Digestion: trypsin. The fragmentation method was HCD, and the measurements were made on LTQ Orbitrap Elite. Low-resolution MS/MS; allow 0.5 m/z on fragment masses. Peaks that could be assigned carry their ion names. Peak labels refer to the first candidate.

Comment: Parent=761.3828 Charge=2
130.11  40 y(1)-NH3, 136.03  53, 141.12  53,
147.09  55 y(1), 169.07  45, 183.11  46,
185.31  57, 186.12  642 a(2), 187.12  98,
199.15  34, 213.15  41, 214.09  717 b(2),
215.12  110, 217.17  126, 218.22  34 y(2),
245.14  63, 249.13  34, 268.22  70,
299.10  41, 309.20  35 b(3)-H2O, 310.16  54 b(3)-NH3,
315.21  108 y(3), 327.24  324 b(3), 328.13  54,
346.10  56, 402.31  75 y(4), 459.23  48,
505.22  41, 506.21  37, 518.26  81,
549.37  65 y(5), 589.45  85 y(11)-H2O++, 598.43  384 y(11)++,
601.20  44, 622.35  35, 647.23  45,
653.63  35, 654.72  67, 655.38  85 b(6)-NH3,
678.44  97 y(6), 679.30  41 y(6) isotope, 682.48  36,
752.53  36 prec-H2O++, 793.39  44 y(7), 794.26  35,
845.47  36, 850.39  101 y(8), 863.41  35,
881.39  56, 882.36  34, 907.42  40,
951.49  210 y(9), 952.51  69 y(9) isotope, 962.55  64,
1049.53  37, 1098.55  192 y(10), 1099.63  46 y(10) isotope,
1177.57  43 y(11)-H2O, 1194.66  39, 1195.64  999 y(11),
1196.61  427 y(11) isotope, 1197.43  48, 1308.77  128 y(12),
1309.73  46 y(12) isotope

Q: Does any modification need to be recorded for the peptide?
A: None.

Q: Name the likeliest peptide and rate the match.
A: NVLPFTGDEFSPAK - 99%

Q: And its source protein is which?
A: S-layer domain protein (Ccel_0039, B8I3V0, Ruminiclostridium cellulolyticum), residues 52 to 65.